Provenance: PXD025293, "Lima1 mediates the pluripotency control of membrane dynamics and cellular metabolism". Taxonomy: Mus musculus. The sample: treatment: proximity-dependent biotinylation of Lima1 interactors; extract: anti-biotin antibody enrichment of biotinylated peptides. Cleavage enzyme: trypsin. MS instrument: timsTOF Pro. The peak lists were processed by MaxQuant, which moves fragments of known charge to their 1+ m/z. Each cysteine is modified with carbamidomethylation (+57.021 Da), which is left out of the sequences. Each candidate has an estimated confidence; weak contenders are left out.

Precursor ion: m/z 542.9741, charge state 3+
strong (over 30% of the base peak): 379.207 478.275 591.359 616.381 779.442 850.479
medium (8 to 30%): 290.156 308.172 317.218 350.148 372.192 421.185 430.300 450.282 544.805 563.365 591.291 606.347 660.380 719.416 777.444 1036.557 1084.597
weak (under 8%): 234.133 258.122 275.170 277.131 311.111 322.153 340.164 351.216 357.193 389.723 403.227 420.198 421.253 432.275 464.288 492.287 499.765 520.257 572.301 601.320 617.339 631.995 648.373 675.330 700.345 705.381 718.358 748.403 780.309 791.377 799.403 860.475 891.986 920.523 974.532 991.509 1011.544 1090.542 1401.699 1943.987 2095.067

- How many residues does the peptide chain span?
  14 residues.

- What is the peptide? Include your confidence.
    HAVAVIWAYWLGLK 0.99

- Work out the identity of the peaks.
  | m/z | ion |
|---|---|
| 258.122 | int. WA |
| 290.156 | b(3)-H2O+ |
| 308.172 | b(3)+ |
| 317.218 | y(3)+ |
| 322.153 | int. YW-CO |
| 350.148 | int. YW |
| 351.216 | a(4)+ |
| 357.193 | int. WLG |
| 379.207 | b(4)+ |
| 421.185 | int. WAY |
| 430.300 | y(4)+ |
| 450.282 | a(5)+ |
| 478.275 | b(5)+ |
| 520.257 | int. YWLG |
| 563.365 | a(6)+ |
| 591.359 | b(6)+ |
| 616.381 | y(5)+ |
| 660.380 | y(11)++ |
| 777.444 | b(7)+ |
| 779.442 | y(6)+ |
| 850.479 | y(7)+ |
| 1011.544 | b(9)+ |
| 1036.557 | y(8)+ |

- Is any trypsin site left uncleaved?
  No, none.

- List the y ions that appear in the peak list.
  y3, y4, y5, y6, y7, y8 and y11.

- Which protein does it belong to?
  Unconventional myosin-Ib (Myo1b, P46735), residues 810 to 823.